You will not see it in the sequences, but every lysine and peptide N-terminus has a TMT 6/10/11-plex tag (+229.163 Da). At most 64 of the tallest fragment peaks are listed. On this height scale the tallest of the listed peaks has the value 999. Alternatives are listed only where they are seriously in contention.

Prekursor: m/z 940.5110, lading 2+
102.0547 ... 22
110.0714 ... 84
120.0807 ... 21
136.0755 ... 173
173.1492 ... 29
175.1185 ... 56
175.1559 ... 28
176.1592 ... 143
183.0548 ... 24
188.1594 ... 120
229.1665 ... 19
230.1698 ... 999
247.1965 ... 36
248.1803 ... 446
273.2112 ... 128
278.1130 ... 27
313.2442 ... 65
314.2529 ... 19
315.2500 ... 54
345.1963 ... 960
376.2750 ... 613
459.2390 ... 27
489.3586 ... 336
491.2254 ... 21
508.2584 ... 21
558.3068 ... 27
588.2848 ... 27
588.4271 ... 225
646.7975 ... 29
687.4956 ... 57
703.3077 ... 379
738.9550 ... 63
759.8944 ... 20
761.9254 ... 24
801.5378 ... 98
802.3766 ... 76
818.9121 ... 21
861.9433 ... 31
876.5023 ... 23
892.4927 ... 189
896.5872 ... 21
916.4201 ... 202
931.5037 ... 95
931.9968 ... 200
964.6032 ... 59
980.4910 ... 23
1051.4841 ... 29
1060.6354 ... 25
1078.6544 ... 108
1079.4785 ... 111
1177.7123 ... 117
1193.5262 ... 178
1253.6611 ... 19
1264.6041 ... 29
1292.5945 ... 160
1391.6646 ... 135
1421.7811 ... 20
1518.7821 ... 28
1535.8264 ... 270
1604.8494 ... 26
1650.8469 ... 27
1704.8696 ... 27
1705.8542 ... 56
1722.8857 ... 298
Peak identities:
y1+ +K: 376.2750
y2+ +L: 489.3586
y3+ +V: 588.4271
y4+ +V: 687.4956
y5+ +N: 801.5378
y6+ +Y: 964.6032
y8+ +VN: 1177.7123
y10+ +ED: 1421.7811
y11+ +N: 1535.8264
b1+ +N(+0.98): 345.1963
b2+ +N: 459.2390
b3+ +E: 588.2848
b4+ +D: 703.3077
b5+ +V: 802.3766
b6+ +N: 916.4201
b7+ +Y: 1079.4785
b8+ +N: 1193.5262
b9+ +V: 1292.5945
b10+ +V: 1391.6646
a7+: 1051.4841
a9+: 1264.6041
precursor-H2O++: 931.5037
precursor-NH3++: 931.9968
internal-NY: 278.1130
internal-VNYN: 491.2254
E immonium: 102.0547
Y immonium: 136.0755
whole tag: 230.1698
Rank 1: N(+0.98)NEDVNYNVVLK (prob. 99%)
Mods: deamidation on N1 | Matched intensity: 70% | Backbone bonds with an ion: 11 of 11 | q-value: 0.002 | Protein: Sel1 repeat-containing protein, putative (PF3D7_0204100, Q9TY98) | Location: 101-112 | Precursor neutral mass: 1879.007 Da | Order not fixed by the main ion series: none

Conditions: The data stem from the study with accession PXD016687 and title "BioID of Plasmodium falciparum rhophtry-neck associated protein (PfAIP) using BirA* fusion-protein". Sampled organism(s): Plasmodium falciparum. Sample conditions: material: schizont-infected erythrocytes; genotype: PfAIP-2xFKBP-GFP with mCherry-FRB-BirA* ligase; extract: streptavidin enrichment of biotinylated proteins; method: TMT labelling, nanoLC-MS/MS Q Exactive Plus, positive DDA; mixed samples: rapalog-treated and untreated. The peptides come from proteins digested with trypsin.